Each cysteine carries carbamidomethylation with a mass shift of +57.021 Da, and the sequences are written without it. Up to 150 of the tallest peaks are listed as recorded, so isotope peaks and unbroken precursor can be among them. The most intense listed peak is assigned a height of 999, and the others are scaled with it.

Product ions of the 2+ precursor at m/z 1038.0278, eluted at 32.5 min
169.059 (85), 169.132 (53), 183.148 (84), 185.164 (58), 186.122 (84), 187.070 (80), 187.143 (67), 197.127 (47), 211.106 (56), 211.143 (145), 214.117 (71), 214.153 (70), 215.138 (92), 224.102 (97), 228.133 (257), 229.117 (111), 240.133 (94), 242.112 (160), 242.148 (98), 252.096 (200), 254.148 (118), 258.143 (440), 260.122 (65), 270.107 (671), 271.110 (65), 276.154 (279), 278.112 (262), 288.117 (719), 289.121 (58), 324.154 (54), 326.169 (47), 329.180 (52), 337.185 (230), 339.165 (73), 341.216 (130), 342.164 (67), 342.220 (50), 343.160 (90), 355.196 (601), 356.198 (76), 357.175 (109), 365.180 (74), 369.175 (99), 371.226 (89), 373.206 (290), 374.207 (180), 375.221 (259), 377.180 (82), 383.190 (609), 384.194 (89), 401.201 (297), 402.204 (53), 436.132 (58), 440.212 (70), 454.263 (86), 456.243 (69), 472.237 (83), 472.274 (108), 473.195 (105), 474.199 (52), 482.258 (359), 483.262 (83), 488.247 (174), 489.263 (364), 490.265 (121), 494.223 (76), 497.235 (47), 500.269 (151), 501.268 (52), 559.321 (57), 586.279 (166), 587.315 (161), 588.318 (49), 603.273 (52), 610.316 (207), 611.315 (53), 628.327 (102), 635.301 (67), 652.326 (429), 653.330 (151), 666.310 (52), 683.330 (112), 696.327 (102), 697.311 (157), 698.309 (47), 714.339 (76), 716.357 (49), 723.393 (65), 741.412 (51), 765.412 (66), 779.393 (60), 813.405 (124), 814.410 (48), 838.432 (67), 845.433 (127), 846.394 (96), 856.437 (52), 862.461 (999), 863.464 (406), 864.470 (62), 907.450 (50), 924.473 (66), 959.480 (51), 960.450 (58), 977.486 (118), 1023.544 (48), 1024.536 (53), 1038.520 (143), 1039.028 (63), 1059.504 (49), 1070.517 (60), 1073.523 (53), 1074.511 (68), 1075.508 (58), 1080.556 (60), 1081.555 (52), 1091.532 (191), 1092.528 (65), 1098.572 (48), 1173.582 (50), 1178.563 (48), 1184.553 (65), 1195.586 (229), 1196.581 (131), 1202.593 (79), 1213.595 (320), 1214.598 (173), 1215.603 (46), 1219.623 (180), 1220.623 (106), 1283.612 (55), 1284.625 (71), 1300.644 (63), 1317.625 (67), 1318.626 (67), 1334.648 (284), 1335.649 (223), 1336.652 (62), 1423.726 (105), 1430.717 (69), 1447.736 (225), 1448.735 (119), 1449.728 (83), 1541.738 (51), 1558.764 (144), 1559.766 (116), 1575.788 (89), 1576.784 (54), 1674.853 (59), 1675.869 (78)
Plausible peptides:
  EGTIVQIDKNDPIYNVEK | very strong, 99%
Modifications: none
Chemical formula: C91H147N23O32
Error: -8.3 ppm
Backbone bonds with an ion: 15 of 17
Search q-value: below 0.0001
Precursor neutral mass: 2074.041 Da
Order not fixed by the main ion series: E1-G2, E17-K18
Fragment annotation: 276.154 y2, 375.221 y3, 489.263 y4, 652.326 y5, 765.412 y6, 862.461 y7, 977.486 y8, 1091.532 y9, 1219.623 y10, 610.316 y10^2, 1334.648 y11, 1447.736 y12, 1575.788 y13, 1674.853 y14, 187.070 b2, 288.117 b3, 401.201 b4, 500.269 b5, 628.327 b6, 741.412 b7, 856.437 b8, 1098.572 b10, 1213.595 b11, 1423.726 b13, 258.143 y2-H2O, 472.237 y4-NH3, 635.301 y5-NH3, 845.433 y7-NH3, 959.480 y8-H2O, 1073.523 y9-H2O, 1074.511 y9-NH3, 1202.593 y10-NH3, 1317.625 y11-NH3, 1430.717 y12-NH3, 1558.764 y13-NH3, 779.393 y13-H2O^2, 169.059 b2-H2O, 270.107 b3-H2O, 383.190 b4-H2O, 482.258 b5-H2O, 723.393 b7-H2O, 838.432 b8-H2O, 1080.556 b10-H2O, 1195.586 b11-H2O, 260.122 a3, 373.206 a4, 472.274 a5, 183.148 int PI-CO, 186.122 int NV-CO, 187.143 int TI-CO, 197.127 int TI-H2O, 211.143 int PI, 214.117 int NV, 214.153 int QI-CO, 215.138 int TI, 228.133 int VQ, 229.117 int ID, 242.148 int QI, 278.112 int YN, 326.169 int DPI, 341.216 int IVQ, 343.160 int NVE, 357.175 int QID, 371.226 int GTIV, 374.207 int PIY, 377.180 int YNV, 440.212 int NDPI, 456.243 int VQID, 473.195 int DKND, 488.247 int PIYN, 490.265 int IYNV, 587.315 int PIYNV, 716.357 int PIYNVE, 271.110 b3-H2O isotope, 289.121 b3 isotope, 342.220 int IVQ isotope, 384.194 b4-H2O isotope, 402.204 b4 isotope, 474.199 int DKND isotope, 483.262 b5-H2O isotope, 501.268 b5 isotope, 588.318 int PIYNV isotope, 653.330 y5 isotope, 863.464 y7 isotope, 864.470 y7 2nd isotope, 1075.508 y9-NH3 isotope, 1081.555 b10-H2O isotope, 1092.528 y9 isotope, 1196.581 b11-H2O isotope, 1214.598 b11 isotope, 1215.603 b11 2nd isotope, 1220.623 y10 isotope, 1318.626 y11-NH3 isotope, 1335.649 y11 isotope, 1336.652 y11 2nd isotope, 1448.735 y12 isotope, 1449.728 y12 2nd isotope, 1559.766 y13-NH3 isotope, 1576.784 y13 isotope, 1675.869 y14 isotope

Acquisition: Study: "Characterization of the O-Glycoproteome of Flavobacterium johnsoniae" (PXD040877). Species sampled: Flavobacterium johnsoniae UW101. Sample conditions: strain: UW101; material: soluble fraction; extract: SDS-PAGE gel bands, trypsin digest. The enzyme used for digestion was trypsin. Measured on Orbitrap Fusion Lumos.